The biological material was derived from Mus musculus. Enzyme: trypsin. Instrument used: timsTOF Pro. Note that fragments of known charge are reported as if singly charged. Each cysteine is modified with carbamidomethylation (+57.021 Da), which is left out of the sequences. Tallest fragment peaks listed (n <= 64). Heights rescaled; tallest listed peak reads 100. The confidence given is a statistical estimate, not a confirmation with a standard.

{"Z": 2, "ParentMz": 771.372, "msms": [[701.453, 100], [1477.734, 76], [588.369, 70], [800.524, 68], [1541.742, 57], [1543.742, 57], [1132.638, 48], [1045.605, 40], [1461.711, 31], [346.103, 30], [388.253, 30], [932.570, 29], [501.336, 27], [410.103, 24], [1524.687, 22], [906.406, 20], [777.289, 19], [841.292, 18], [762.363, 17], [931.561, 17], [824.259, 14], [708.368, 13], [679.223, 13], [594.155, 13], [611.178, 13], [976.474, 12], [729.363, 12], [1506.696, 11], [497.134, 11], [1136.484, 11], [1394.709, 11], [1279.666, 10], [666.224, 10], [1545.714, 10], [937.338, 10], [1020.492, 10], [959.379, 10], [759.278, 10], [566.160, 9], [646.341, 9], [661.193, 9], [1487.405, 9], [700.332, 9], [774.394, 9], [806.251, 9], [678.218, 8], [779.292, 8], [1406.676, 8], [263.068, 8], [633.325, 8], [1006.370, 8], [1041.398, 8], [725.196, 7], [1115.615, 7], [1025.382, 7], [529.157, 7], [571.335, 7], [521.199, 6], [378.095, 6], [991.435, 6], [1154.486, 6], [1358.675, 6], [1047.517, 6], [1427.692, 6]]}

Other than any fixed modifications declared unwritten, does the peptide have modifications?
Yes, the peptide bears oxidation on M1 and oxidation on M3.

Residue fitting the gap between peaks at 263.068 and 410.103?
Taking the difference yields 147.035, in agreement with methionine (M) with oxidation, residue mass 147.035.

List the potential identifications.
1. M[+15.9949]DM[+15.9949]SNMVLSLIQK (0.99)

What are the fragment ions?
263.07 b2+, 346.10 b3-CH4SO+, 388.25 y3+, 410.10 b3+, 497.13 b4+, 501.34 y4+, 571.34 y5-NH3+, 588.37 y5+, 594.16 b5-NH3+, 611.18 b5+, 678.22 b6-CH4SO+, 701.45 y6+, 725.20 b6-NH3+, 762.36 p-H2O++, 777.29 b7-CH4SO+, 800.52 y7+, 824.26 b7-NH3+, 841.29 b7+, 931.56 y8+, 937.34 b8-NH3+, 1041.40 b9+, 1045.61 y9+, 1115.62 y10-NH3+, 1132.64 y10+, 1136.48 b10-H2O+, 1154.49 b10+, 1279.67 y11+, 1394.71 y12+

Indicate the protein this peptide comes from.
A-kinase anchor protein 4 (Akap4, Q60662), residues 625 to 637; number of other genes with the same peptide: 1.